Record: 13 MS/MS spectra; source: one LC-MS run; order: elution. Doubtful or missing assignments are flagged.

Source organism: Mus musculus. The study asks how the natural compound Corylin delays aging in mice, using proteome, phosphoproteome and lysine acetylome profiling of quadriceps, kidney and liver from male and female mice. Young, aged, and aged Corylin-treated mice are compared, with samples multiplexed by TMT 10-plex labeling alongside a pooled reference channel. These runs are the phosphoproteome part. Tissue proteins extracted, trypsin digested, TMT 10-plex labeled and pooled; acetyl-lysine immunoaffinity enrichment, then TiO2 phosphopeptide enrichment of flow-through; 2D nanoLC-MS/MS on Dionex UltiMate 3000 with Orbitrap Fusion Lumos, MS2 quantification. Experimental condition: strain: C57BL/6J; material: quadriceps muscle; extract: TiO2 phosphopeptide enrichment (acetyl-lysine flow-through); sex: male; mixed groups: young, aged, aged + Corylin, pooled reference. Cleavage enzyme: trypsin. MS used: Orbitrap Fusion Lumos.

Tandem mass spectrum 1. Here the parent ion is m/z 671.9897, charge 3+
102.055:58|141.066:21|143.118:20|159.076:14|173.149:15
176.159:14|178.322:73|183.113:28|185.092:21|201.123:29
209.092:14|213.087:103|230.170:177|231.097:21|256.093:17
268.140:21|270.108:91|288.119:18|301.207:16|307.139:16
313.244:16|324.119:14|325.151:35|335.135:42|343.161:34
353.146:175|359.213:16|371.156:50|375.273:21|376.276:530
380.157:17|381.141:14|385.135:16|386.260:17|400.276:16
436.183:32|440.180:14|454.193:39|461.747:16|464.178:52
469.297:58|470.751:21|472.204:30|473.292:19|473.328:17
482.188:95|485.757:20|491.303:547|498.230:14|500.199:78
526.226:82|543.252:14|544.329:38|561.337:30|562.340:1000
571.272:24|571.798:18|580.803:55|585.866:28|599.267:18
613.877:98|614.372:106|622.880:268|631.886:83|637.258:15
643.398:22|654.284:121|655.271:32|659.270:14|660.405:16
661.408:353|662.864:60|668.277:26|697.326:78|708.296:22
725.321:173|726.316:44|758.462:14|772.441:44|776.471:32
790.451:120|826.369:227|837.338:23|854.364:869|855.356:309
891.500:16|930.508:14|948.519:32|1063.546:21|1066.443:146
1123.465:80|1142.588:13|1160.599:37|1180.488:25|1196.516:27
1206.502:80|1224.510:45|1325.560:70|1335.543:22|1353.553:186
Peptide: [TMT6plex]-EEQAEPDGTEVADK[TMT6plex] and a potassium ion in place of a proton (+37.956 Da), position not fixed by the fragments (prob. 0.90)
Assigned peaks: 102.055: imm. E; 141.066: internal-GT-H2O; 159.076: internal-GT; 185.092: internal-PD-CO; 213.087: internal-PD; 230.170: intact tag; 231.097: internal-TE; 270.108: internal-PDG; 288.119: internal-GTE; 359.213: b1; 371.156: internal-PDGT; 376.276: y1; 473.292: y2-H2O; 491.303: y2; 500.199: internal-PDGTE; 544.329: y3-H2O; 562.340: y3; 571.798: y9-H2O++; 580.803: y9++; 599.267: internal-PDGTEV; 643.398: y4-H2O; 661.408: y4; 772.441: y5-H2O; 790.451: y5; 891.500: y6; 930.508: y7-H2O; 948.519: y7; 1063.546: y8; 1142.588: y9-H2O; 1160.599: y9; 1224.510: b9; 1353.553: b10

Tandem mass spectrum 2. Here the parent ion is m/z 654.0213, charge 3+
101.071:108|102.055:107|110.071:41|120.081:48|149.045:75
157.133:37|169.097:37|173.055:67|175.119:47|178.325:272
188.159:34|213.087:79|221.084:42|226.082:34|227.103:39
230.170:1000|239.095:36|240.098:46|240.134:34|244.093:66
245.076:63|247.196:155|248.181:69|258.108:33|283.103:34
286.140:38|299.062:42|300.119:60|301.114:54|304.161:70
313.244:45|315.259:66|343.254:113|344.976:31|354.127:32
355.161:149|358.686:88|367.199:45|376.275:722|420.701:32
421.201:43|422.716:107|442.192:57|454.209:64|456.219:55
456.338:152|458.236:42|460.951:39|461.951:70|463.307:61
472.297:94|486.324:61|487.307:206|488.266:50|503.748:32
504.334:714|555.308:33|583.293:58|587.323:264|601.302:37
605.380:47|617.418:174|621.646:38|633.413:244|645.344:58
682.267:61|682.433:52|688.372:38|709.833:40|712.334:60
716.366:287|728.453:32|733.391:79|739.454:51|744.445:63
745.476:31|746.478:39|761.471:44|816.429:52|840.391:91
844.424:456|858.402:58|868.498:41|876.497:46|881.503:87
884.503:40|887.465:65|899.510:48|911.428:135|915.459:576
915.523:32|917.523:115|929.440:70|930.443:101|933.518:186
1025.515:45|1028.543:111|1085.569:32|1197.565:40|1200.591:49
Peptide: not identified

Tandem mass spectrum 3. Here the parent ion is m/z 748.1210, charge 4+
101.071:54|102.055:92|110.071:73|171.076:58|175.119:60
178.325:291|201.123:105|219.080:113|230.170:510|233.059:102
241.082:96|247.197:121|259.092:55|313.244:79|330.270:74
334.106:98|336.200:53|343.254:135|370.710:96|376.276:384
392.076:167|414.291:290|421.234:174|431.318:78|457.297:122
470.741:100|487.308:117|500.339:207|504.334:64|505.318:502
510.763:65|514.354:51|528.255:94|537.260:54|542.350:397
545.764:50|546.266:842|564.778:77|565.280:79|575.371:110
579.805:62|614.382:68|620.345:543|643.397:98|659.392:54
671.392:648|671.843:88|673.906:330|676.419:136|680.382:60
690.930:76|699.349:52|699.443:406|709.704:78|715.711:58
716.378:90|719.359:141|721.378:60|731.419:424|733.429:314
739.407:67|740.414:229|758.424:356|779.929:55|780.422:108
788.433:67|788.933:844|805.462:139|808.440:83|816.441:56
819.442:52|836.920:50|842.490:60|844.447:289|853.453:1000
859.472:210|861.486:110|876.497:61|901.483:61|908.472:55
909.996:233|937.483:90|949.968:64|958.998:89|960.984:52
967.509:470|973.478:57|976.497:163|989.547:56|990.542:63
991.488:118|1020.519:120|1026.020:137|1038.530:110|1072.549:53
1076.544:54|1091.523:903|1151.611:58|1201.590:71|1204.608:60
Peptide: [TMT6plex]-LAQEST[Phospho]MDVEN[Deamidated]DK[TMT6plex]QQLDEK[TMT6plex] (prob. 0.90)
Matched intensity: 47%
Bonds covered: 16 of 18
Organism: Mus musculus
Order taken from the database: M7-V9
Assigned peaks: 101.071: imm. Q; 102.055: imm. E; 230.170: intact tag; 343.254: b1; 376.276: y1; 414.291: b2; 487.308: y2-H2O; 505.318: y2; 514.354: a3; 542.350: b3; 614.382: internal-K[TMT6plex]QQ; 620.345: y3; 643.397: a4; 671.392: b4; 673.906: y7++; 716.378: internal-N[Deamidated]DK[TMT6plex]Q; 731.419: y8++; 733.429: y4; 740.414: b5-H2O; 758.424: b5; 779.929: y9-H2O++; 780.422: y9-NH3++; 788.933: y9++; 853.453: y10++; 861.486: y5; 989.547: y6; 990.542: y6 isotope; 1026.020: y13++

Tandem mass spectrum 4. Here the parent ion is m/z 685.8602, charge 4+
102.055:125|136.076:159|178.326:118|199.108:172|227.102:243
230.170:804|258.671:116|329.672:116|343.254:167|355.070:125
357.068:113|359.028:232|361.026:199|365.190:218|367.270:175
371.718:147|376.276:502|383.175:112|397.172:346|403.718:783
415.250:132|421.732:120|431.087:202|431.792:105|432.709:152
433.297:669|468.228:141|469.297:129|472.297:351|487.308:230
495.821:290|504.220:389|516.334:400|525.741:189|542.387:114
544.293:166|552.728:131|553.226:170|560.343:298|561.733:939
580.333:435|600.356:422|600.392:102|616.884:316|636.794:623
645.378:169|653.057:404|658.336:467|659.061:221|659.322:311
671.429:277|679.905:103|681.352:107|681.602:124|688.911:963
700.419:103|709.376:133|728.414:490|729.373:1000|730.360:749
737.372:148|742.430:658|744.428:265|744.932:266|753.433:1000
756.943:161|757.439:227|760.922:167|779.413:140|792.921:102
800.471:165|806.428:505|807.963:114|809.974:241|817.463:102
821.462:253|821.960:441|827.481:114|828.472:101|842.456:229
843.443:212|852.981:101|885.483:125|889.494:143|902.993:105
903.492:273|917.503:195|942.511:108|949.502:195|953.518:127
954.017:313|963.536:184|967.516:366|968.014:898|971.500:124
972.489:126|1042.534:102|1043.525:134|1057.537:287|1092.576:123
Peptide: [TMT6plex]-NAENAIEALK[TMT6plex]EYEPEM[Oxidation]GK[TMT6plex] picked at isotope +1 (prob. 0.80); alternatively another sequence or form (prob. 0.20)
Assigned peaks: 102.055: imm. E; 136.076: imm. Y; 230.170: intact tag; 371.718: y5-CH4SO++; 376.276: y1; 403.718: y5++; 415.250: b2; 433.297: y2; 516.334: y3-CH4SO; 542.387: internal-ALK[TMT6plex]; 544.293: b3; 580.333: y3; 600.392: internal-LK[TMT6plex]E; 645.378: y4-CH4SO; 658.336: b4; 671.429: internal-EALK[TMT6plex]; 709.376: y4; 729.373: b5; 742.430: y5-CH4SO; 756.943: b10++; 757.439: b10++ isotope; 760.922: y9-CH4SO++; 779.413: internal-K[TMT6plex]EYE; 792.921: y9++; 806.428: y5; 821.462: b11++; 821.960: b11++ isotope; 842.456: b6; 902.993: b12++; 903.492: b12++ isotope; 917.503: y12-CH4SO++; 949.502: y12++; 967.516: b13++; 968.014: b13++ isotope; 971.500: b7; 1042.534: b8

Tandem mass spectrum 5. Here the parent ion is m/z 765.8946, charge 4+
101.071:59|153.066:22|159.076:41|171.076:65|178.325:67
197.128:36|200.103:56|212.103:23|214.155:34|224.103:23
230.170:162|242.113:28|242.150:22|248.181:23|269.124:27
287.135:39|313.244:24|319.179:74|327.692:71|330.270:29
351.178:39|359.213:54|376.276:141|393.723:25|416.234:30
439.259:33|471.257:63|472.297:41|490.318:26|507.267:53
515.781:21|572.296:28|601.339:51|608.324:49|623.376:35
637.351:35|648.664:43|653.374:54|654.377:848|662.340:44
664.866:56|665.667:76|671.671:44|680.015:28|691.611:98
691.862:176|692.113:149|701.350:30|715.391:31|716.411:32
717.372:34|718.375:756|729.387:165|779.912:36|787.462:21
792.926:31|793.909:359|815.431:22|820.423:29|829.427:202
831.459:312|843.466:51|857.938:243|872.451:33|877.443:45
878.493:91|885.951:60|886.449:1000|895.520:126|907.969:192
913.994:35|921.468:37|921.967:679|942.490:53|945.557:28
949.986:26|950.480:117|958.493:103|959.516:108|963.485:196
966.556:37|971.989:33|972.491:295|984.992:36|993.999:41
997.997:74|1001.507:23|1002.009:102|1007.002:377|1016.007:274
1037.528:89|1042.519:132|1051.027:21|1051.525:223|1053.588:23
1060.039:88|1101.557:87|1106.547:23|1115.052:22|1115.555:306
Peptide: [TMT6plex]-ELEEISERLEEAGGATSAQVE[Dehydrated]MNK[TMT6plex] (prob. 0.75); alternatively another sequence or form (prob. 0.25)
Assigned peaks: 101.071: imm. Q; 159.076: internal-SA; 200.103: internal-AQ; 230.170: intact tag; 269.124: internal-SAQ-H2O; 287.135: internal-SAQ; 359.213: b1; 376.276: y1; 416.234: y5++; 471.257: y6-H2O++; 472.297: b2; 490.318: y2; 507.267: y7-NH3++; 515.781: y7++; 601.339: b3; 608.324: b8++; 664.866: b9++; 729.387: b10++; 793.909: b11++; 820.423: b12-H2O++; 829.427: b12++; 831.459: y5; 843.466: b5; 857.938: b13++; 877.443: b14-H2O++; 886.449: b14++; 921.967: b15++; 942.490: y6-NH3; 959.516: y6; 963.485: b16-H2O++; 972.491: b16++; 1001.507: y17++; 1007.002: b17-H2O++; 1016.007: b17++; 1042.519: b18-H2O++; 1051.525: b18++; 1106.547: b19-H2O++; 1115.555: b19++

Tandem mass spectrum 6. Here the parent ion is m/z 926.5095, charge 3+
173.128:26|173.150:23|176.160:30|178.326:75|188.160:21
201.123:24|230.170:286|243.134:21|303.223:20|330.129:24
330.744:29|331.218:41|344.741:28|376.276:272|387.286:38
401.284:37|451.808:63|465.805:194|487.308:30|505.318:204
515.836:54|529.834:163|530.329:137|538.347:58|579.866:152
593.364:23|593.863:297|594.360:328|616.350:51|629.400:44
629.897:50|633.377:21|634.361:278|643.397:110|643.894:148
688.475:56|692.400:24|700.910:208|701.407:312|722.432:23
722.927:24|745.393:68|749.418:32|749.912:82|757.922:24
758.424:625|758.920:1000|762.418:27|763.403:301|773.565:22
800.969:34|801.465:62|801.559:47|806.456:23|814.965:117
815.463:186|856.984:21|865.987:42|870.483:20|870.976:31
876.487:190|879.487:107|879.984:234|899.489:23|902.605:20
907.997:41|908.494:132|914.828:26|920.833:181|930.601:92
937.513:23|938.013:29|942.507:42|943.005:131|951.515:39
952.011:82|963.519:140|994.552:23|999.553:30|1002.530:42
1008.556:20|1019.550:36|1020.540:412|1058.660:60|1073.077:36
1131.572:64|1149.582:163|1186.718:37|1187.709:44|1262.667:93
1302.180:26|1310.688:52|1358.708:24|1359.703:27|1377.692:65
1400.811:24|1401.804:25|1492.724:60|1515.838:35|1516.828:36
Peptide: [TMT6plex]-TK[TMT6plex]LEQQVDDLEGSLEQ[Deamidated]EK[TMT6plex] (prob. 0.98)
Matched intensity: 81%
Bonds covered: 17 of 17
Order taken from the database: none
Assigned peaks: 173.128: internal-SL-CO; 201.123: internal-SL; 230.170: intact tag; 243.134: internal-LE; 303.223: a1; 330.129: internal-VDD; 331.218: b1; 344.741: b2++; 376.276: y1; 401.284: b3++; 465.805: b4++; 487.308: y2-H2O; 505.318: y2; 529.834: b5++; 593.863: b6++; 594.360: b6++ isotope; 616.350: y3-H2O; 634.361: y3; 643.397: b7++; 643.894: b7++ isotope; 688.475: b2; 692.400: b8-NH3++; 700.910: b8++; 701.407: b8++ isotope; 745.393: y4-H2O; 749.418: b9-H2O++; 749.912: b9-NH3++; 758.424: b9++; 758.920: b9++ isotope; 763.403: y4; 773.565: a3; 801.559: b3; 806.456: b10-NH3++; 814.965: b10++; 815.463: b10++ isotope; 870.483: b11-H2O++; 870.976: b11-NH3++; 876.487: y5; 879.487: b11++; 899.489: b12-NH3++; 902.605: a4; 907.997: b12++; 920.833: precursor-NH3+++; 930.601: b4; 942.507: b13-H2O++; 943.005: b13-NH3++; 951.515: b13++; 952.011: b13++ isotope; 963.519: y6; 1002.530: y7-H2O; 1020.540: y7; 1058.660: b5; 1131.572: y8-H2O; 1149.582: y8; 1186.718: b6; 1262.667: y9; 1377.692: y10; 1400.811: b8; 1401.804: b8 isotope; 1492.724: y11; 1515.838: b9; 1516.828: b9 isotope

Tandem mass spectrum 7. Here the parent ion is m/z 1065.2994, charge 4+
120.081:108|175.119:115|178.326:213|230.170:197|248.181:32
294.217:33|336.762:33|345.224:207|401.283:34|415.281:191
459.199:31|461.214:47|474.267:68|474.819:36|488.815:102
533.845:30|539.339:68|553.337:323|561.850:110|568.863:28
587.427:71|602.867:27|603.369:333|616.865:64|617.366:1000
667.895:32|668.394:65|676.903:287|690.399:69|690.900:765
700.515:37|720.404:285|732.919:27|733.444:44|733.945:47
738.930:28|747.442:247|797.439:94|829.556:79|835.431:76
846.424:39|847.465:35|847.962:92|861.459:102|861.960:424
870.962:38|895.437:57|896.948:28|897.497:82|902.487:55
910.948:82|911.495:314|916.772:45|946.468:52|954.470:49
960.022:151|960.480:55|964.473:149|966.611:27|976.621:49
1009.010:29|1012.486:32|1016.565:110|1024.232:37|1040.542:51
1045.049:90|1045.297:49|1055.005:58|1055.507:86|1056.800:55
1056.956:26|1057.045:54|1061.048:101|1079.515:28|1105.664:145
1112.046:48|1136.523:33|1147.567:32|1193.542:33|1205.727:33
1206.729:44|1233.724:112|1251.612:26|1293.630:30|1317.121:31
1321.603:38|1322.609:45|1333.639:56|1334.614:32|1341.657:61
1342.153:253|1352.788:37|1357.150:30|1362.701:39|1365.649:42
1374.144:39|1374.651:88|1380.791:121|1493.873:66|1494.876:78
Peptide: [TMT6plex]-K[TMT6plex]EIFELMQTDLEMVT[Phospho]EDLAQK[TMT6plex]VNRPY[Phospho]LR picked at isotope +1 (prob. 0.40); alternatively [TMT6plex]-K[TMT6plex]EIFELMQT[Phospho]DLEMVTEDLAQK[TMT6plex]VNRPY[Phospho]LR picked at isotope +1 (prob. 0.20); alternatively [TMT6plex]-K[TMT6plex]EIFELMQT[Phospho]DLEMVT[Phospho]EDLAQK[TMT6plex]VNRPYLR picked at isotope +1 (prob. 0.05); alternatively another sequence or form (prob. 0.35)
The peaks do not settle the modification site.
Assigned peaks for the first candidate: 120.081: imm. F; 175.119: y1; 230.170: intact tag; 294.217: b1++; 415.281: b3++; 488.815: b4++; 553.337: b5++; 587.427: b1; 829.556: b3; 847.465: b10++; 847.962: b10++ isotope; 960.022: b12-NH3++; 976.621: b4; 1105.664: b5

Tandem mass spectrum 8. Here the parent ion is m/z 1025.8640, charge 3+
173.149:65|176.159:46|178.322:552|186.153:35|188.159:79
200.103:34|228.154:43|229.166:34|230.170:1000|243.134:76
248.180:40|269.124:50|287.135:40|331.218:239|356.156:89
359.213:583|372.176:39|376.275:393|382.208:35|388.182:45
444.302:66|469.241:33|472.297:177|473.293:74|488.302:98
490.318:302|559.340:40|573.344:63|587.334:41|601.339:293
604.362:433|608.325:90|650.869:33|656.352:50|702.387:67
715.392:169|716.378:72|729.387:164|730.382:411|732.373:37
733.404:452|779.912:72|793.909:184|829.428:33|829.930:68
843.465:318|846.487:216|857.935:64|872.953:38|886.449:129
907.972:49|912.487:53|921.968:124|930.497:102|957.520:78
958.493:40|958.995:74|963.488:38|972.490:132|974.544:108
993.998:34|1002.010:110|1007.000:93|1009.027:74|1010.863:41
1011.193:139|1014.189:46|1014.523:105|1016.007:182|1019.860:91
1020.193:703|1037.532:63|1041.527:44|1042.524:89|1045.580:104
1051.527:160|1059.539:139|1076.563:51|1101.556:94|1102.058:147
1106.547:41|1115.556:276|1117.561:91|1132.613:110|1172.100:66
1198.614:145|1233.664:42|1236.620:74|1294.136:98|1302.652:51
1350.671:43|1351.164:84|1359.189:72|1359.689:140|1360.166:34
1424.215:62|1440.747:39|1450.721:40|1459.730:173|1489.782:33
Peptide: not identified

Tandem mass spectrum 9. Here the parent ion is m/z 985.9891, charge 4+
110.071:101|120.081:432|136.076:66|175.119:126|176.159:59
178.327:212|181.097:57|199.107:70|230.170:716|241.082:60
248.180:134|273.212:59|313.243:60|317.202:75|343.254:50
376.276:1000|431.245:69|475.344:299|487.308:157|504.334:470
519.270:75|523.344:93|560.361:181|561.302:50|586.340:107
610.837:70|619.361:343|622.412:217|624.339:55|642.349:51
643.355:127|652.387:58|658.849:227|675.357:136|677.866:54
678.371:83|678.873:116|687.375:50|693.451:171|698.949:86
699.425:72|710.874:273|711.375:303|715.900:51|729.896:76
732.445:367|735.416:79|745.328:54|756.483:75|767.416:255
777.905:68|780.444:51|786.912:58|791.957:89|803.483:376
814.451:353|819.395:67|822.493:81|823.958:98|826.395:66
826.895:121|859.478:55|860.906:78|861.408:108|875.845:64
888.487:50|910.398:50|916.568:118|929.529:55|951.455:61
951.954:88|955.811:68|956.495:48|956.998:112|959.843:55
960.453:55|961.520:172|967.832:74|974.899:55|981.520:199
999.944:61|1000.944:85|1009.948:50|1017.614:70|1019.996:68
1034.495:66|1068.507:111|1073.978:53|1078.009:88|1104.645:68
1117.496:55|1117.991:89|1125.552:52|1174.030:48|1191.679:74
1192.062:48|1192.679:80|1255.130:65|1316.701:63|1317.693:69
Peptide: [TMT6plex]-SNPSHQ[Deamidated]RPLSPAS[Phospho]C[Methylthio]PTFSLNSLASSTLALDQK[TMT6plex] picked at isotope +1 (prob. 0.70); alternatively [TMT6plex]-SN[Deamidated]PSHQRPLSPAS[Phospho]C[Methylthio]PTFSLNSLASSTLALDQK[TMT6plex] picked at isotope +1 (prob. 0.15); alternatively another sequence or form (prob. 0.15)
Organism: Mus musculus
Assigned peaks for the first candidate: 110.071: imm. H; 120.081: imm. F; 230.170: intact tag; 317.202: b1; 376.276: y1; 431.245: b2; 487.308: y2-NH3; 504.334: y2; 519.270: b7++; 619.361: y3; 624.339: b9++; 658.849: b10-H2O++; 732.445: y4; 803.483: y5; 826.395: b13-H2O++; 826.895: b13-H2O++ isotope; 860.906: b14-H3PO4++; 861.408: b14-H3PO4++ isotope; 916.568: y6; 999.944: b16-H2O++; 1017.614: y7; 1073.978: b17-NH3++; 1104.645: y8; 1174.030: b19-NH3++; 1191.679: y9; 1192.679: y9 isotope; 1316.701: b10-H2O; 1317.693: b10-H2O isotope

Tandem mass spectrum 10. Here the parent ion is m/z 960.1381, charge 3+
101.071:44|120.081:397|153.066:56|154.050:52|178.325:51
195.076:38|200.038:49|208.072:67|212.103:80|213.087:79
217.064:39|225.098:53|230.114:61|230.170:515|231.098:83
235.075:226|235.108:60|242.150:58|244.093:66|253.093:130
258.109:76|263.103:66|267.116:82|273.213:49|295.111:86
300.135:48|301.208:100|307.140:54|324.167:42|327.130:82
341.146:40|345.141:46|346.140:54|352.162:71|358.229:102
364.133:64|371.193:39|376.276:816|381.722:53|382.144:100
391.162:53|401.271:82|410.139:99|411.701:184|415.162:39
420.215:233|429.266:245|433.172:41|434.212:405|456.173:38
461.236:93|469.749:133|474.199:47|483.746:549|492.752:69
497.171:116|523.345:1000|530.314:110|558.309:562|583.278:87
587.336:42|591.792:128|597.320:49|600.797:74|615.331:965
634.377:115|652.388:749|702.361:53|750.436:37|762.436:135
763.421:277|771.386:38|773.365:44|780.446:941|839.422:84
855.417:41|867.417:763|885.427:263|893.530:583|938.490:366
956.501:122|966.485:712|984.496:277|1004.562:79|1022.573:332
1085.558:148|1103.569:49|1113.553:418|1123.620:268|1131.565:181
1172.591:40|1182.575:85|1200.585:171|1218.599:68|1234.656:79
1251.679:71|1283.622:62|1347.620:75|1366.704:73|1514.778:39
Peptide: [TMT6plex]-AGAEGSSNVFSM[Oxidation]FDQTQ[Ammonia-loss]IQEFK[TMT6plex] (prob. 0.45); alternatively [TMT6plex]-AGAEGSSNVFSM[Oxidation]FDQ[Ammonia-loss]TQIQEFK[TMT6plex] (prob. 0.25); alternatively another sequence or form (prob. 0.30)
The peaks do not settle the modification site.
Assigned peaks for the first candidate: 101.071: imm. Q; 120.081: imm. F; 195.076: internal-TQ[Ammonia-loss]-H2O; 212.103: internal-QT-H2O; 213.087: internal-TQ[Ammonia-loss]; 217.064: internal-SM[Oxidation]-H2O; 230.114: internal-QT; 230.170: intact tag; 235.075: internal-SM[Oxidation]; 235.108: internal-FS; 242.150: internal-IQ; 244.093: internal-DQ; 258.109: internal-QE; 263.103: internal-FD; 267.116: internal-M[Oxidation]F-CO; 273.213: a1; 295.111: internal-M[Oxidation]F; 301.208: b1; 327.130: internal-DQT-H2O; 341.146: internal-QTQ[Ammonia-loss]; 345.141: internal-DQT; 358.229: b2; 364.133: internal-FSM[Oxidation]-H2O; 371.193: internal-IQE; 376.276: y1; 381.722: y4-H2O++; 382.144: internal-FSM[Oxidation]; 391.162: internal-FDQ; 401.271: a3; 410.139: internal-M[Oxidation]FD; 429.266: b3; 456.173: internal-DQTQ[Ammonia-loss]; 497.171: internal-SM[Oxidation]FD; 523.345: y2; 530.314: a4; 558.309: b4; 587.336: a5; 597.320: b5-H2O; 615.331: b5; 634.377: y3-H2O; 652.388: y3; 702.361: b6; 762.436: y4-H2O; 763.421: y4-NH3; 771.386: b7-H2O; 780.446: y4; 885.427: b8-H2O; 893.530: y5; 984.496: b9-H2O; 1004.562: y6; 1131.565: b10-H2O; 1218.599: b11-H2O

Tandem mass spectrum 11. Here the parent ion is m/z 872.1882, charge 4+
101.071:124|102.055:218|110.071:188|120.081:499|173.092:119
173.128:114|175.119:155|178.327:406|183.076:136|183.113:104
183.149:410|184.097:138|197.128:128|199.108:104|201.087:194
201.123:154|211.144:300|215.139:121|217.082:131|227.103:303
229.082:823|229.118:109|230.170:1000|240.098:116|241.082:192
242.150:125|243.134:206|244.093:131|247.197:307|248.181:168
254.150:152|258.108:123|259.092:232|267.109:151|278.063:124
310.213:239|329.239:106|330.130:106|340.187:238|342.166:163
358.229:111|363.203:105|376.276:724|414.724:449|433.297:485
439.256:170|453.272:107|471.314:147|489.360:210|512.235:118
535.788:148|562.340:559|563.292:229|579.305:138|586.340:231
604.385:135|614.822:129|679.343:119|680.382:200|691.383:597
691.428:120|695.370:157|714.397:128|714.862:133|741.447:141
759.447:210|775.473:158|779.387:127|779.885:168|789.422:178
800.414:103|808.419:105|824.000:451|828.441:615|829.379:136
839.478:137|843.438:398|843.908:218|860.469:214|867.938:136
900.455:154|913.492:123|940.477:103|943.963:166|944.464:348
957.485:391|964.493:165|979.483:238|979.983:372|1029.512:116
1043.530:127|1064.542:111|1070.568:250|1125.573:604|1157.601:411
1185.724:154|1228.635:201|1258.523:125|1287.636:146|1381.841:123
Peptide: [TMT6plex]-QIDQEK[Succinyl]SELQASLEEAEASLEHEEGK[TMT6plex] (prob. 0.90)
Matched intensity: 44%
Bonds covered: 20 of 25
Organism: Mus musculus
Order taken from the database: K6-E8, L9-Q10, S12-E14
Assigned peaks: 101.071: imm. Q; 102.055: imm. E; 110.071: imm. H; 230.170: intact tag; 330.130: internal-EEA; 358.229: b1; 376.276: y1; 414.724: y5++; 433.297: y2; 471.314: b2; 535.788: y7++; 562.340: y3; 579.305: y8++; 586.340: b3; 614.822: y9++; 679.343: y10++; 691.383: y4; 714.397: b4; 714.862: y11++; 779.387: y12++; 779.885: y12++ isotope; 800.414: b11++; 828.441: y5; 843.438: b5; 943.963: y15++; 944.464: y15++ isotope; 957.485: y6; 979.483: y16++; 979.983: y16++ isotope; 1029.512: b15++; 1070.568: y7; 1157.601: y8; 1228.635: y9; 1287.636: b8

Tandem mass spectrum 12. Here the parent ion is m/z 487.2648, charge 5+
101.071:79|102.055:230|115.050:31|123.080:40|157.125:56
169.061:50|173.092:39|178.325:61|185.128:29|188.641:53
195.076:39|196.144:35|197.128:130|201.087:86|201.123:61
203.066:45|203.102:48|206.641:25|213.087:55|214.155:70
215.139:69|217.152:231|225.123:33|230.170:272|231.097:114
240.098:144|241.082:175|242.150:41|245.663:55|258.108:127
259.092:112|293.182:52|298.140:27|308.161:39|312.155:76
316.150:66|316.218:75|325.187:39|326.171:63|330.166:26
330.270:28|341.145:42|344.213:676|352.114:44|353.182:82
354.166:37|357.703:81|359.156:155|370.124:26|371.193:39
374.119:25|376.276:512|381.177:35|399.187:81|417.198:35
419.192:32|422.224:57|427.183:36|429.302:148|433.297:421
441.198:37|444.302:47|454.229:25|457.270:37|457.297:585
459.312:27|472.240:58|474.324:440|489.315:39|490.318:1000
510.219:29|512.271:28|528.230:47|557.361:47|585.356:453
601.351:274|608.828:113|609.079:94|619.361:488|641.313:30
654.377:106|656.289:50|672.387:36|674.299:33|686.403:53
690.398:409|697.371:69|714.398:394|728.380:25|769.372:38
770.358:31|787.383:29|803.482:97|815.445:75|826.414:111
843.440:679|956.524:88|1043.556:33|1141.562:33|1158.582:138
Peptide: [TMT6plex]-NLQQ[Deamidated]EISDLTEQIAEGGK[TMT6plex] (prob. 0.99)
Matched intensity: 81%
Bonds covered: 14 of 17
Order taken from the database: L9-Q12
Assigned peaks: 101.071: imm. Q; 102.055: imm. E; 115.050: internal-GG; 173.092: internal-AE-CO; 185.128: internal-IA; 188.641: y1++; 197.128: internal-LT-H2O; 201.087: internal-AE; 201.123: internal-IS; 203.066: internal-SD; 203.102: internal-TE-CO; 213.087: internal-TE-H2O; 214.155: internal-LQ-CO; 215.139: internal-LT; 217.152: y2++; 230.170: intact tag; 231.097: internal-TE; 241.082: internal-Q[Deamidated]E-H2O; 242.150: internal-LQ; 245.663: y3++; 258.108: internal-QQ[Deamidated]; 259.092: internal-Q[Deamidated]E; 298.140: internal-ISD-H2O; 312.155: internal-EIS-H2O; 316.150: internal-ISD; 316.218: a1; 330.166: internal-EIS; 341.145: internal-TEQ-H2O; 344.213: b1; 359.156: internal-TEQ; 371.193: internal-LQQ[Deamidated]; 376.276: y1; 417.198: internal-SDLT; 429.302: a2; 433.297: y2; 457.270: y7-H2O++; 457.297: b2; 472.240: internal-LTEQ; 490.318: y3; 557.361: a3; 585.356: b3; 601.351: y4-H2O; 608.828: precursor++++; 609.079: precursor++++ isotope; 619.361: y4; 672.387: y5-H2O; 686.403: a4; 690.398: y5; 697.371: b4-NH3; 714.398: b4; 803.482: y6; 815.445: a5; 826.414: b5-NH3; 843.440: b5; 956.524: b6; 1043.556: b7; 1141.562: b8-NH3; 1158.582: b8

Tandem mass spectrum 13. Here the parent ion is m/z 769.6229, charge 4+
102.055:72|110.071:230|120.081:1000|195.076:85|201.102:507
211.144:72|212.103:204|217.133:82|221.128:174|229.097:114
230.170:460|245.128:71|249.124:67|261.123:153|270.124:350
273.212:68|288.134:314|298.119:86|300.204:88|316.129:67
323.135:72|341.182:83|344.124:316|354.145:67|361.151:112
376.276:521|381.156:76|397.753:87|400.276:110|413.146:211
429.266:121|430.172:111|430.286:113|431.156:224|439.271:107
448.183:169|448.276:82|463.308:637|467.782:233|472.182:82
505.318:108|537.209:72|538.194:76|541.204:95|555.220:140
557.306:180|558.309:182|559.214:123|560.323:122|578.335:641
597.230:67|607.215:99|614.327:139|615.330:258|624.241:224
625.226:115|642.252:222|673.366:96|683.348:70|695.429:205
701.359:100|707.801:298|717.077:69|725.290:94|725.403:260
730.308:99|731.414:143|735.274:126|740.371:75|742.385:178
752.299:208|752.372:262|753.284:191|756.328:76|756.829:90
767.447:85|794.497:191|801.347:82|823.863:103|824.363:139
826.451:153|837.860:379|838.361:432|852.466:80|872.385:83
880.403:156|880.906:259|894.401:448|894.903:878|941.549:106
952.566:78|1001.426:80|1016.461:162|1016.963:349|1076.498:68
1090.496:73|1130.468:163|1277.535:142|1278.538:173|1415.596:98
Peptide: [TMT6plex]-AYEDAAEEFHPYIPFFATFDSK[TMT6plex], carrying a sodium ion in place of a proton (+21.982 Da) at an undetermined site (prob. 0.90)
Organism: Mus musculus
Assigned peaks: 102.055: imm. E; 110.071: imm. H; 120.081: imm. F; 230.170: intact tag; 273.212: a1; 376.276: y1; 463.308: y2; 560.323: y3-H2O; 578.335: y3; 707.801: b10++; 725.403: y4; 730.308: b4; 756.328: b11++; 756.829: b11++ isotope; 801.347: b5; 826.451: y5; 837.860: b12++; 838.361: b12++ isotope; 872.385: b6; 894.401: b13++; 894.903: b13++ isotope; 1001.426: b7; 1016.461: b15++; 1016.963: b15++ isotope; 1130.468: b8; 1277.535: b9; 1278.538: b9 isotope